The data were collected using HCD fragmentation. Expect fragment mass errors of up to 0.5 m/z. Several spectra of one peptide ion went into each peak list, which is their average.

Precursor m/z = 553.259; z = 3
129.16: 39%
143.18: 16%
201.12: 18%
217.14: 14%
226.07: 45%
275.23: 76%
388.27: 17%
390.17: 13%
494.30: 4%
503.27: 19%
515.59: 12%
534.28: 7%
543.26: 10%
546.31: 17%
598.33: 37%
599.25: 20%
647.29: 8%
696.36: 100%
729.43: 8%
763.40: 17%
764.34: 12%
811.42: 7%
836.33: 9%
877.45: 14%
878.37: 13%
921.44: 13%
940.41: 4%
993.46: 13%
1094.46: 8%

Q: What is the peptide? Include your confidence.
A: EADFTTDDM(ox)ILDKK (0.99)

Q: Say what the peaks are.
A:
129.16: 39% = unknown
143.18: 16% = unknown
201.12: 18% = b2
217.14: 14% = unknown
226.07: 45% = unknown
275.23: 76% = y2
388.27: 17% = unknown
390.17: 13% = y3
494.30: 4% = unknown
503.27: 19% = y4
515.59: 12% = unknown
534.28: 7% = unknown
543.26: 10% = unknown
546.31: 17% = unknown
598.33: 37% = y10++
599.25: 20% = unknown
647.29: 8% = b6-H2O
696.36: 100% = unknown
729.43: 8% = y12++
763.40: 17% = y6
764.34: 12% = unknown
811.42: 7% = unknown
836.33: 9% = unknown
877.45: 14% = unknown
878.37: 13% = unknown
921.44: 13% = unknown
940.41: 4% = unknown
993.46: 13% = y8
1094.46: 8% = y9

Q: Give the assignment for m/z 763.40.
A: mz=763.40; ion=y6; description=the last 6 residues (MILDKK), charge 1+

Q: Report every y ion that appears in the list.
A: y2, y3, y4, y6, y8, y9, y10 and y12.

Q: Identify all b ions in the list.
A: b2.